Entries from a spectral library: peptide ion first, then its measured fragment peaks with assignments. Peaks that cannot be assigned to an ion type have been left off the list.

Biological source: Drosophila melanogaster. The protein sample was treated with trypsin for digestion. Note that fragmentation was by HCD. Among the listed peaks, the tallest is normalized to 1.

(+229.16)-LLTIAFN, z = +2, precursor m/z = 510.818
120.0811 = 1.000 immonium F | 557.3867 = 0.521 b3 |
230.1704 = 0.427 tag ion | 456.3382 = 0.393 b2 |
133.0610 = 0.358 y1 | 343.2538 = 0.294 b1 |
539.3759 = 0.235 b3-H2O | 315.2594 = 0.160 a1 |
670.4713 = 0.117 b4 | 642.4752 = 0.089 a4 |
263.1028 = 0.085 y2-NH3 | 652.4608 = 0.070 b4-H2O |
529.3921 = 0.061 a3 | 428.3442 = 0.045 a2 |
280.1291 = 0.037 y2 | 741.5065 = 0.034 b5 |
116.0347 = 0.022 y1-NH3
Match confidence: 0.95

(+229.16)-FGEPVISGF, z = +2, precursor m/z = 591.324
563.3029 = 1.000 b3 | 230.1703 = 0.795 tag ion |
120.0810 = 0.704 immonium F | 166.0863 = 0.474 y1 |
660.3553 = 0.339 b4 | 731.4296 = 0.308 a5 |
434.2600 = 0.268 b2 | 535.3080 = 0.267 a3 |
377.2386 = 0.200 b1 | 223.1077 = 0.196 y2 |
759.4229 = 0.136 b5 | 349.2437 = 0.113 a1 |
406.2646 = 0.047 a2
Match confidence: 0.99

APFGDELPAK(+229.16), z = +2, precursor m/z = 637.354
544.3671 = 1.000 y3 | 230.1705 = 0.563 tag ion |
141.1026 = 0.429 a2 | 169.0975 = 0.373 b2 |
120.0811 = 0.288 immonium F | 417.1779 = 0.279 internal PFGD |
376.2767 = 0.276 y1 | 546.2208 = 0.143 internal PFGDE |
657.4524 = 0.140 y4 | 447.3138 = 0.136 y2 |
302.1503 = 0.112 internal PFG | 320.1251 = 0.108 internal FGD |
958.5441 = 0.102 y7 | 302.0994 = 0.074 internal GDE |
786.4957 = 0.060 y5 | 659.3077 = 0.044 internal PFGDEL |
488.2144 = 0.043 b5 | 901.5222 = 0.042 y6 |
298.1558 = 0.041 b3-H2O | 449.1682 = 0.039 internal FGDE |
1105.6136 = 0.036 y8
Match confidence: 0.99

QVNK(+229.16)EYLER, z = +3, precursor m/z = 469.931
580.3100 = 1.000 y4 | 175.1192 = 0.956 y1 |
709.3526 = 0.572 y5 | 230.1702 = 0.554 tag ion |
136.0759 = 0.530 immonium Y | 417.2461 = 0.321 y3 |
304.1619 = 0.227 y2 | 691.3419 = 0.221 y5-H2O |
287.1353 = 0.206 y2-NH3 | 406.2298 = 0.181 b5-NH3(2+) |
158.0926 = 0.165 y1-NH3 | 414.7433 = 0.127 b5(2+) |
112.0871 = 0.123 immonium R-NH3 | 400.2198 = 0.095 y3-NH3 |
562.3024 = 0.088 y4-H2O | 699.4371 = 0.070 b4 |
563.2825 = 0.068 y4-NH3 | 405.7386 = 0.066 b5-H2O(2+) |
341.7093 = 0.065 b4-NH3(2+)
Match confidence: 0.99